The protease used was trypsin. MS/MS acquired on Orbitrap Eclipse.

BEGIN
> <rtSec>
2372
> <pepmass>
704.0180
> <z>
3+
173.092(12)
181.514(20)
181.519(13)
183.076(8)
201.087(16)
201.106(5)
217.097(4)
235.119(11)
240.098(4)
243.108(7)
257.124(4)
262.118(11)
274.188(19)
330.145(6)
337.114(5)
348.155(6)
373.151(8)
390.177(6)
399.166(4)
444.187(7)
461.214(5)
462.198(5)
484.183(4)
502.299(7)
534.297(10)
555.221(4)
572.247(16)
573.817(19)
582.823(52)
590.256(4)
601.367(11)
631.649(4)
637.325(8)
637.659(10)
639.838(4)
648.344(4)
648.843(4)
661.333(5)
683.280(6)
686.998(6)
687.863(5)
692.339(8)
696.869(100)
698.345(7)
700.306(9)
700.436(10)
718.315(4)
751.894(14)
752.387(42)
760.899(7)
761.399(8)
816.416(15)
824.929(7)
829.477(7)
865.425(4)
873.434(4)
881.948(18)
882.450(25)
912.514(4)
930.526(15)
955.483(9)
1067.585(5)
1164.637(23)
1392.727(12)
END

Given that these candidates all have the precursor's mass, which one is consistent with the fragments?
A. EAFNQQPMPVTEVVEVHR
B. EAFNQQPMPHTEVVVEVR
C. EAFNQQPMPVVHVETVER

Answer: B

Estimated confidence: confident, 99%
Peak annotations:
173.092 a2
183.076 b2-H2O
201.087 b2
235.119 internal-PH
243.108 internal-NQ
257.124 internal-QQ
262.118 internal-FN
274.188 y2
330.145 b3-H2O
348.155 b3
390.177 internal-FNQ
444.187 b4-H2O
461.214 internal-AFNQ
462.198 b4
502.299 y4
534.297 y9++
572.247 b5-H2O
573.817 y10-H2O++
582.823 y10++
590.256 b5
601.367 y5
637.325 y16+++
637.659 y16+++ iso1
648.344 y11++
648.843 y11++ iso1
687.863 y12-H2O++
696.869 y12++
698.345 parent-NH3+++
700.306 b6-H2O
700.436 y6
718.315 b6
751.894 y13-H2O++
752.387 y13-NH3++
760.899 y13++
761.399 y13++ iso1
816.416 y14-NH3++
824.929 y14++
829.477 y7
873.434 y15-NH3++
881.948 y15++
882.450 y15++ iso1
912.514 y8-H2O
930.526 y8
955.483 y16++
1067.585 y9
1164.637 y10
1392.727 y12